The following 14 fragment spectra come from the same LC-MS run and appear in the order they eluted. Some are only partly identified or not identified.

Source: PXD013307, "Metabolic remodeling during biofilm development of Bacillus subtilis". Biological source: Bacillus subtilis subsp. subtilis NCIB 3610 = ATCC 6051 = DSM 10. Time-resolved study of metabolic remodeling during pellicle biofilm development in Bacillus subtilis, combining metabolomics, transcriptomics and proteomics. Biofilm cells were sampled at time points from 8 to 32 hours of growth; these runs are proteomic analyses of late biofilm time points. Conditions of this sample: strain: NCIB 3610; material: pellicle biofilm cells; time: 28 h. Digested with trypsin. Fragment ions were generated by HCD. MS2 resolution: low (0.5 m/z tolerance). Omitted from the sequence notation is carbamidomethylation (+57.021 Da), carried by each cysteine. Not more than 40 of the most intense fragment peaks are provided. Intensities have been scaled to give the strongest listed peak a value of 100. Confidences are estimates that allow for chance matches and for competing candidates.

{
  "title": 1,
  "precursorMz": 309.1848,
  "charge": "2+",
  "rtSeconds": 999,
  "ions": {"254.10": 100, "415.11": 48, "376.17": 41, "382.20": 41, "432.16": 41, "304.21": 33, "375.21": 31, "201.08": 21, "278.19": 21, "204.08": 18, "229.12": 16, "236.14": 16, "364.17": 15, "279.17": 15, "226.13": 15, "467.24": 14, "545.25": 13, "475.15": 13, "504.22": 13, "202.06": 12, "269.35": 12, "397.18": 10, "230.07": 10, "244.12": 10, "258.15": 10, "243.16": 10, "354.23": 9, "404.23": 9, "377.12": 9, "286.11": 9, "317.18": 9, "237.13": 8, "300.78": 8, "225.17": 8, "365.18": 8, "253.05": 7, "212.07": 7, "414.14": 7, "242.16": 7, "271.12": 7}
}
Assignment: AAASLGK
Estimated confidence: 0.90
Other candidates: -
PTMs: none; Cleavages seen: 4 of 6
Fragment ions: 204.08: y2+; 317.18: y3+; 404.23: y4+; 414.14: b5+; 475.15: y5+

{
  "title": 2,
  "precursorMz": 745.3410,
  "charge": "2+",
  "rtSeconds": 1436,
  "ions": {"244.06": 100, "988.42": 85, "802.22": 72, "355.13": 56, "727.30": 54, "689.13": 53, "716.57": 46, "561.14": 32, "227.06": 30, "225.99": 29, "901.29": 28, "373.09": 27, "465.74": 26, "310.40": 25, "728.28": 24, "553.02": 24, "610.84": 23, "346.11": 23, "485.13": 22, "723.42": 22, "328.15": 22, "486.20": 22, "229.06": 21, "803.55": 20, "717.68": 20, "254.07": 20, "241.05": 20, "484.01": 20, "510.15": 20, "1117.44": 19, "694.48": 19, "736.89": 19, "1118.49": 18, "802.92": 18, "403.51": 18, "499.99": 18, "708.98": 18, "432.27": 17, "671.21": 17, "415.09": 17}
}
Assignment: EDQESVLQEEQR
Estimated confidence: 0.99
Other candidates: -
PTMs: none; Cleavages seen: 7 of 11
Fragment ions: 227.06: b2-H2O+; 355.13: b3-H2O+; 373.09: b3+; 415.09: y3-NH3+; 432.27: y3+; 484.01: b4-H2O+; 485.13: b4-NH3+; 561.14: y4+; 671.21: b6-NH3+ or y5-H2O+; 689.13: y5+; 802.22: y6+; 901.29: y7+; 988.42: y8+; 1117.44: y9+

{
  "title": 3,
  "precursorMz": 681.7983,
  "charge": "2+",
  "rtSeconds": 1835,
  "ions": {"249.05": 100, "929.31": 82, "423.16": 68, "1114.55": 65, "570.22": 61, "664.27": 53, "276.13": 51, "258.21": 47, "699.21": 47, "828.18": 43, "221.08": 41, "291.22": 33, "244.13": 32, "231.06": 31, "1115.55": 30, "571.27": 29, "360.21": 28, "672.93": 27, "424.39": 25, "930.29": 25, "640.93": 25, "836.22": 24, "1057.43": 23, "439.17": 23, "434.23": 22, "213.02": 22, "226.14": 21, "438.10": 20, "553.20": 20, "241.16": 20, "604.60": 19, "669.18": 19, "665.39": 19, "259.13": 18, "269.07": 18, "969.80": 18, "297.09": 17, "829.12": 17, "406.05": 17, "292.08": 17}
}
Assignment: M[+15.9949]TGQTEEFFEK
Estimated confidence: 0.99
Other candidates: -
PTMs: oxidation on M1; Cleavages seen: 8 of 10
Fragment ions: 221.08: a2+; 231.06: b2-H2O+; 249.05: b2+; 276.13: y2+; 406.05: a4+ or y3-NH3+; 423.16: y3+; 434.23: b4+; 553.20: y4-NH3+; 570.22: y4+; 571.27: y4+ isotope; 664.27: b6+; 665.39: b6+ isotope; 672.93: parent-H2O++; 699.21: y5+; 828.18: y6+; 829.12: y6+ isotope; 929.31: y7+; 930.29: y7+ isotope; 1057.43: y8+; 1114.55: y9+; 1115.55: y9+ isotope

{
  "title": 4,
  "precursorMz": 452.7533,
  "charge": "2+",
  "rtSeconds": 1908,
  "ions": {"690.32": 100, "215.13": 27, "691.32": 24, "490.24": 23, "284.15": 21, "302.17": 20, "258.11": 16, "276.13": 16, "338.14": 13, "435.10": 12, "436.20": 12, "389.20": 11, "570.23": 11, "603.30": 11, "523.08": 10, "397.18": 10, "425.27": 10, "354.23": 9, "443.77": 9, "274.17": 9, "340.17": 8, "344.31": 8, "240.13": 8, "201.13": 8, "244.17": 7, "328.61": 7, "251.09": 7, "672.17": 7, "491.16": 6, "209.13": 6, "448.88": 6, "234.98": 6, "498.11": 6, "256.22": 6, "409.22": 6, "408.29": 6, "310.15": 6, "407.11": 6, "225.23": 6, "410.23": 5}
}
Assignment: DVSLTIEK
Estimated confidence: 0.99
Other candidates: -
PTMs: none; Cleavages seen: 5 of 7
Fragment ions: 215.13: b2+; 258.11: y2-H2O+; 274.17: a3+; 276.13: y2+; 284.15: b3-H2O+; 302.17: b3+ or y5++; 389.20: y3+; 397.18: b4-H2O+; 443.77: parent-H2O++; 490.24: y4+; 491.16: y4+ isotope; 603.30: y5+; 690.32: y6+; 691.32: y6+ isotope

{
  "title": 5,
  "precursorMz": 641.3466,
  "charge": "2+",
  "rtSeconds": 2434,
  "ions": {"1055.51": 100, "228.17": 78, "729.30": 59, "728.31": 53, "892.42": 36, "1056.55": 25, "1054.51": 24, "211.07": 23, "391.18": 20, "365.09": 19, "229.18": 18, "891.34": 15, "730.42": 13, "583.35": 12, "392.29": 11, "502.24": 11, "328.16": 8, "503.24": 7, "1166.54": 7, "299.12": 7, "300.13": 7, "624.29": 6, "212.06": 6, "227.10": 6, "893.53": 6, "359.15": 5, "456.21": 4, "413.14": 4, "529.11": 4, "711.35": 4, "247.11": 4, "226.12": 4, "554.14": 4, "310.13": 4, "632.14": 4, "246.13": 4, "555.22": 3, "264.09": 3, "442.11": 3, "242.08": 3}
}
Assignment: VQYYPETLIR
Estimated confidence: 0.90
Other candidates: -
PTMs: none; Cleavages seen: 4 of 9
Fragment ions: 211.07: b2-NH3+; 228.17: b2+; 365.09: y6++; 391.18: b3+; 502.24: y4+; 554.14: b4+; 711.35: y6-NH3+; 728.31: y6+; 891.34: y7+; 1054.51: y8+

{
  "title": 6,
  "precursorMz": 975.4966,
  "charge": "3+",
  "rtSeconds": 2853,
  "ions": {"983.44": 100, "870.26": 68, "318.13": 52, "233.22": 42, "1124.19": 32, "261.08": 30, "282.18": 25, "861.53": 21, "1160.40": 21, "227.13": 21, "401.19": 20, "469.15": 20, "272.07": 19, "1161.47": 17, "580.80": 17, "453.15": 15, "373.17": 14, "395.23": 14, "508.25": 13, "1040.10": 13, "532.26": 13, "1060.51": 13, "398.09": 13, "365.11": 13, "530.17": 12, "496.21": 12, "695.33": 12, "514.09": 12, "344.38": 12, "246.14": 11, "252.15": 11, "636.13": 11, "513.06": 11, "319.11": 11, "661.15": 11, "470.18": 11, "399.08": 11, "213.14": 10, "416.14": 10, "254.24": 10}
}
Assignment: FLGMTEPAIPEPATQAPLAQENKDEVK
Estimated confidence: 0.90
Other candidates: -
PTMs: none; Cleavages seen: 8 of 26
Fragment ions: 233.22: a2+; 246.14: y2+; 261.08: b2+; 318.13: b3+; 532.26: b5-H2O+; 636.13: y11++; 861.53: y7+; 870.26: y16++; 983.44: y18++; 1060.51: y9+

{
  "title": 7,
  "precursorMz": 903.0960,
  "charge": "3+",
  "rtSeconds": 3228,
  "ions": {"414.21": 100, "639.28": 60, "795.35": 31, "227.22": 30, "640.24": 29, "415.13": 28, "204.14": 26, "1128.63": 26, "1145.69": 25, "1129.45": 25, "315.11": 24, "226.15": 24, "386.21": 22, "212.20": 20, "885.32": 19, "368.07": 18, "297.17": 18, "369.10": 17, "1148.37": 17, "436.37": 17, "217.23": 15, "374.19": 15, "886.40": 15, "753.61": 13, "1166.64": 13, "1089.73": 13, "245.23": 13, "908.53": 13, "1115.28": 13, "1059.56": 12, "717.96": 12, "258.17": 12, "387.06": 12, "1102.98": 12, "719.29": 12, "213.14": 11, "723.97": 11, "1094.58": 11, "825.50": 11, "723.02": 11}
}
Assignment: SEIAAPSSEMKNDEM[+15.9949]EGQIVIGDLK
Estimated confidence: 0.20
Other candidates: SEIAAPSSEM[+15.9949]KNDEMEGQIVIGDLK (prob. 0.20)
Fragment ions, assuming the first: 217.23: b2+; 414.21: y4-H2O+; 415.13: y4-H2O+ isotope; 723.02: y13-H2O++; 885.32: y8+

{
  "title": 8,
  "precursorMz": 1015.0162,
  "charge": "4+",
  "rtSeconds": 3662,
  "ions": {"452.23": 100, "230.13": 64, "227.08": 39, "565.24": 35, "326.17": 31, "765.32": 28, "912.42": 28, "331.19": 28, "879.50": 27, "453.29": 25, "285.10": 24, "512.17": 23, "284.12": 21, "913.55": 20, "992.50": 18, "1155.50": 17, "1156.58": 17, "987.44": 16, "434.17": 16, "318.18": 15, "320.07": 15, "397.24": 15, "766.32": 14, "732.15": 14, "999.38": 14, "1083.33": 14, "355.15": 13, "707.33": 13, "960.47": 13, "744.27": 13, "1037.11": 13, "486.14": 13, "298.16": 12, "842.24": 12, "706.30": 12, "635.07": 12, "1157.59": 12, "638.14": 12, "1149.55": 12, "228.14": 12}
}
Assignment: DNTPEVADMAFVLPGAHHTWLVTGITQNEFSILPAHK
Estimated confidence: 0.90
Other candidates: -
PTMs: none; Cleavages seen: 11 of 36
Fragment ions: 227.08: y4++; 230.13: b2+; 284.12: y2+; 331.19: b3+; 355.15: y3+; 434.17: y4-H2O+; 452.23: y4+; 453.29: y4+ isotope; 565.24: y5+; 635.07: b18+++; 638.14: b6-H2O+; 765.32: y7+; 766.32: y7+ isotope; 842.24: b8+; 912.42: y8+; 913.55: y8+ isotope; 1155.50: y10+

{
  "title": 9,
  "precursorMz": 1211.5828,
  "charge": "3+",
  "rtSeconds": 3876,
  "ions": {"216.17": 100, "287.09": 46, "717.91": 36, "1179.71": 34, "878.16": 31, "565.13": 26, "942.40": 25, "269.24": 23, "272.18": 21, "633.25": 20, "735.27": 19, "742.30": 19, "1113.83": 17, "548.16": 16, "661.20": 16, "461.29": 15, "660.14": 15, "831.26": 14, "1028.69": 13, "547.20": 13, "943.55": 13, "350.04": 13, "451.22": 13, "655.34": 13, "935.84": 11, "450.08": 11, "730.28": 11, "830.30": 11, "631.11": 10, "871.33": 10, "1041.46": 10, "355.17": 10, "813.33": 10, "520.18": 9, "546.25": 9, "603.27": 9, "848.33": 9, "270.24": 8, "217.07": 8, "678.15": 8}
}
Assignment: NTAYDLGIALEDMAVWDPMKDELVAESGHTNVK
Estimated confidence: 0.99
Other candidates: -
PTMs: none; Cleavages seen: 17 of 32
Fragment ions: 216.17: b2+; 287.09: b3+; 450.08: b4+; 461.29: y4+; 547.20: b5-H2O+; 548.16: b5-NH3+; 565.13: b5+; 655.34: y6+; 661.20: b6-NH3+; 678.15: b6+; 735.27: b7+; 742.30: y7+; 830.30: b8-H2O+; 831.26: b8-NH3+; 848.33: b8+; 871.33: y8+; 878.16: y16++; 935.84: y17++; 942.40: y9+; 943.55: y9+ isotope; 1028.69: y18++; 1041.46: y10+; 1113.83: y20++

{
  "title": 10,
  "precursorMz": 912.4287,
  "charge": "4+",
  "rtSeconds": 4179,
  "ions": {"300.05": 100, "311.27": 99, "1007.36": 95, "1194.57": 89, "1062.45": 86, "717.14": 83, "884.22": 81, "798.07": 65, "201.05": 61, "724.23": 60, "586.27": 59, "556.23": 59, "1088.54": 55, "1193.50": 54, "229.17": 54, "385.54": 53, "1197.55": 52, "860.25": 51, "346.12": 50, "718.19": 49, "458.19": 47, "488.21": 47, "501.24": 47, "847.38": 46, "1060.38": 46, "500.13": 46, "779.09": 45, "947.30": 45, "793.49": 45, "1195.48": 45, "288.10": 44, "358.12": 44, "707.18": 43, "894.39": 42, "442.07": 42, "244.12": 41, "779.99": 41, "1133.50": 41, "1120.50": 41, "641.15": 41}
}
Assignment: TFGFEQEDEELPVNMISFSPGVMDTEMQAVIR
Estimated confidence: 0.90
Other candidates: -
PTMs: none; Cleavages seen: 7 of 31
Fragment ions: 288.10: y2+; 458.19: y4+; 586.27: y5+; 884.22: y16++; 947.30: y8+; 1062.45: y9+; 1193.50: y10+

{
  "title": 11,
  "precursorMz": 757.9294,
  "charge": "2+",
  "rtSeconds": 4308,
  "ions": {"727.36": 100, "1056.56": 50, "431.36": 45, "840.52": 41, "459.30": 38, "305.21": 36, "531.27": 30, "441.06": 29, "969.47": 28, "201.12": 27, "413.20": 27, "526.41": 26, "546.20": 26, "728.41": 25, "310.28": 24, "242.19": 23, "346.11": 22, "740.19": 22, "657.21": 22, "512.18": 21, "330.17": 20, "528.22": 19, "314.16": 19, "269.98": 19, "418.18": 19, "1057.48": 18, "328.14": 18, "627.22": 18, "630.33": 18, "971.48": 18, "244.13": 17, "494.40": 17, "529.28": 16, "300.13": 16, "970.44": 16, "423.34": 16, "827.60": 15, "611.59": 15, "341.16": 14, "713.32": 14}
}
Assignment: [-17.0265]-QFSLSELPVLITGK
Estimated confidence: 0.99
Other candidates: -
PTMs: cyclisation to pyroglutamate on the N-terminus; Cleavages seen: 9 of 13
Fragment ions: 305.21: y3+; 328.14: b3-H2O+; 346.11: b3+; 418.18: y4+; 441.06: b4-H2O+; 459.30: b4+; 528.22: b5-H2O+; 531.27: y5+; 546.20: b5+; 630.33: y6+; 657.21: b6-H2O+; 727.36: y7+; 728.41: y7+ isotope; 840.52: y8+; 969.47: y9+; 970.44: y9+ isotope; 1056.56: y10+; 1057.48: y10+ isotope

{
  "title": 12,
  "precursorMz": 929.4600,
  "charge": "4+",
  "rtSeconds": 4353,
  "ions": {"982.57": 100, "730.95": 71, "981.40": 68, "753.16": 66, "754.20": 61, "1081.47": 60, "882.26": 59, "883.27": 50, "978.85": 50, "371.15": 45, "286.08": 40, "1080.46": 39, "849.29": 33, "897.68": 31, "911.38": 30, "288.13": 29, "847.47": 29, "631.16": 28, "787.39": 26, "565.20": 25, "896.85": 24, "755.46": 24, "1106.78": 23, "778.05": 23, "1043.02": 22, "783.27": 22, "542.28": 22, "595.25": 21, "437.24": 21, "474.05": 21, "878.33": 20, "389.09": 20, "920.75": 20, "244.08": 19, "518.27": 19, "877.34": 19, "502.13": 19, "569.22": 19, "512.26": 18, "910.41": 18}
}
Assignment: GILCYQNPEISDIQQYVQDNLSLLWEEYKR
Estimated confidence: 0.90
Other candidates: -
PTMs: only the fixed ones; Cleavages seen: 8 of 29
Fragment ions: 512.26: y7++; 595.25: y4+; 847.47: y13++; 849.29: b7+; 910.41: y6+; 978.85: y15++; 1043.02: y16++; 1106.78: y17++

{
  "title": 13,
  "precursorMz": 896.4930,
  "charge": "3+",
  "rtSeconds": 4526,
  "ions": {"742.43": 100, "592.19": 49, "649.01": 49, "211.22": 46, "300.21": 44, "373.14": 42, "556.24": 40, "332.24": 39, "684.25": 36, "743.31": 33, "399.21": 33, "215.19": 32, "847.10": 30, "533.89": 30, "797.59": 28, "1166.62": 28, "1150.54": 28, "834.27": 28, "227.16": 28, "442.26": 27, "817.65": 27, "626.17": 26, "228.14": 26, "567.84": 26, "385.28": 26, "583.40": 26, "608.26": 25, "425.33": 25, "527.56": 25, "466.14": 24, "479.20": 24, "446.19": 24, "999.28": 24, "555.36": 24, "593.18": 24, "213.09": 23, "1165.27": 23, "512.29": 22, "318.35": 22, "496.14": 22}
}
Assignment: ELPAYM[+15.9949]IPAYLIPLVNMPLTLNGK
Estimated confidence: 0.60
Other candidates: -
Fragment ions: 215.19: a2+; 300.21: y3-H2O+; 318.35: y3+; 556.24: b5-H2O+; 583.40: b10++; 649.01: y12++; 742.43: y7+; 743.31: y7+ isotope; 834.27: b7+

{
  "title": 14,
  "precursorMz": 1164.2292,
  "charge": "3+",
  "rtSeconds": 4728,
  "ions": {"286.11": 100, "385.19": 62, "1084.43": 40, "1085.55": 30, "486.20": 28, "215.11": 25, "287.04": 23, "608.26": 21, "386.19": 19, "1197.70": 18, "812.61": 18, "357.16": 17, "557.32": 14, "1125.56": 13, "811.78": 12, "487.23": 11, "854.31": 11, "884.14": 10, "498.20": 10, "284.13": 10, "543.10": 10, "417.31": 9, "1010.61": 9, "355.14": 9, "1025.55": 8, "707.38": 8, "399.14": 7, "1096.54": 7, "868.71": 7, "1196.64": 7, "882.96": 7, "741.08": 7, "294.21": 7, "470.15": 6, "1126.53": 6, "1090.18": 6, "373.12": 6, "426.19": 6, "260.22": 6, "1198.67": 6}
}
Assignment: EGPPEEMIETSVLEEIYDMTIPIQTIDNQR
Estimated confidence: 0.60
Other candidates: -
Fragment ions: 284.13: b3+; 286.11: y2-NH3+; 399.14: y3-H2O+; 417.31: y3+; 543.10: y9++; 557.32: b10++; 854.31: y14++; 1084.43: y9+; 1085.55: y9+ isotope; 1197.70: y10+; 1198.67: y10+ isotope